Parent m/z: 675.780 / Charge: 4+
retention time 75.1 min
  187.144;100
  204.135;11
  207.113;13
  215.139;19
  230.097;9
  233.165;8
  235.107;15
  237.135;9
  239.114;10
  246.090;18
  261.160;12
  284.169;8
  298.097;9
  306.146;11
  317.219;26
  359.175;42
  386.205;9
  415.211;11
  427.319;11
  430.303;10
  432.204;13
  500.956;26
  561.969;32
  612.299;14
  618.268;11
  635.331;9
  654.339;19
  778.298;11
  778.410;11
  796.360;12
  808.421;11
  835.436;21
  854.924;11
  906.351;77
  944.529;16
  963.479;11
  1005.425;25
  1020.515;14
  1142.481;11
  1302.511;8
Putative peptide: TLPC[Carbamidomethyl]GNHTC[Carbamidomethyl]EQVC[Carbamidomethyl]HVGAC[Carbamidomethyl]GEC[Carbamidomethyl]PR via the M+1 peak - 60%; else TLPC[Carbamidomethyl]GN[Deamidated]HTC[Carbamidomethyl]EQVC[Carbamidomethyl]HVGAC[Carbamidomethyl]GEC[Carbamidomethyl]PR - 20%; else TLPC[Carbamidomethyl]GNHTC[Carbamidomethyl]EQ[Deamidated]VC[Carbamidomethyl]HVGAC[Carbamidomethyl]GEC[Carbamidomethyl]PR - 10%
Measured neutral mass: 2699.091 Da (M+1 peak)
Ions assigned (first sequence): 187.144 (a2); 215.139 (b2); 432.204 (y3); 618.268 (y5); 778.298 (y6); 906.351 (y8); 1005.425 (y9); 1142.481 (y10); 1302.511 (y11)

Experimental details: This sample is of Homo sapiens origin. The sample: material: eutopic endometrial stromal cells; method: SILAC spike-in standard, Q Exactive LC-MS/MS. Cleavage enzyme: trypsin. For these spectra the fragmentation method was HCD.